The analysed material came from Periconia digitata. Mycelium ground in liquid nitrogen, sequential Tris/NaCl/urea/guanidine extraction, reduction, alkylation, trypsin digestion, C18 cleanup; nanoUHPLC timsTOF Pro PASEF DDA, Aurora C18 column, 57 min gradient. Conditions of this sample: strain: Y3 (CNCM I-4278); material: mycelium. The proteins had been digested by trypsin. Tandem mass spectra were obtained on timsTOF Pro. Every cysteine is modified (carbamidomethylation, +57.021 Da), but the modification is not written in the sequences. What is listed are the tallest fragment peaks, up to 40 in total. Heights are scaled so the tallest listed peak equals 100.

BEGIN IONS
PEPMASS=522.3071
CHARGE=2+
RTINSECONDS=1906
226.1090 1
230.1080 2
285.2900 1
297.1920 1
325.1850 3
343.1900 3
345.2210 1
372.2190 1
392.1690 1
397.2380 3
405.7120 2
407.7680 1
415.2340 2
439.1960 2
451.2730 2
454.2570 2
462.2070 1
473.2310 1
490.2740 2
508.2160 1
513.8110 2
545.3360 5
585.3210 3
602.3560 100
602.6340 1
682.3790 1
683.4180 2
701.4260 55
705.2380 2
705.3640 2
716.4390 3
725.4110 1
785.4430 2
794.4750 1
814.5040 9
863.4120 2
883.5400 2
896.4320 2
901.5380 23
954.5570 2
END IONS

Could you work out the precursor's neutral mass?
First m/z − 1.00728, then × 2: 1042.600 Da.

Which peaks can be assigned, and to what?
y3 +LGR	345.2210
y5 +SI	545.3360
y6 +G	602.3560
y7 +V	701.4260
y8 +L	814.5040
y9 +S	901.5380
y9²⁺	451.2730
y7-H2O	683.4180
y10-H2O	954.5570
b4-H2O	325.1850
b9-H2O	794.4750

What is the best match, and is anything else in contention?
AASLVGSILGR (very strong, 99%)

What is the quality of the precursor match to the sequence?
The mass error is -13.3 ppm, as the calculated m/z is 522.3140.